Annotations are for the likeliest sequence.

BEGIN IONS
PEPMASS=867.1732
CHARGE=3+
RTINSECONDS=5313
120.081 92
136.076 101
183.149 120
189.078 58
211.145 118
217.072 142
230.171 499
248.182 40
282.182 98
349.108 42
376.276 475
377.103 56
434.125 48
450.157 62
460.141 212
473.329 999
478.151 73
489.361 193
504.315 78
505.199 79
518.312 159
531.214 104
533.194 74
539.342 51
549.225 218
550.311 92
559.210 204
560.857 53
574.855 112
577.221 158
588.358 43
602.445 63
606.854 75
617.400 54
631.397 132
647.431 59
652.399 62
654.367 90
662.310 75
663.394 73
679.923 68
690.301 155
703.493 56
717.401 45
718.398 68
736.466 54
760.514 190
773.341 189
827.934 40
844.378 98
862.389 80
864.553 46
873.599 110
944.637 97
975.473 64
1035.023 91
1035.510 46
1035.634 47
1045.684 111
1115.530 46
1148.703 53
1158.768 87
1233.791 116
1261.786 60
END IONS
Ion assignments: 376.276: y1, 473.329: y2, 588.358: y3, 717.401: y4, 550.311: b7^2, 606.854: b8^2, 663.394: b9^2, 1148.703: b8-64, 1261.786: b9-64, 282.182: PLA internal, 136.076: immonium Y, 230.171: cleaved tag
Sequence: (tmt)-M(ox)LRPLNELLPLAYIEDPK(tmt) 90%
Theoretical neutral mass: 2598.4861 Da
Share of listed intensity explained: 35%
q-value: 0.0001
Protein match: Murinoglobulin-1 (Mug1, P28665)
Species: Mus musculus

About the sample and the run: Taxon: Mus musculus. Experimental condition: material: skeletal muscle. The protease used was trypsin. Spectrometer: Q Exactive HF.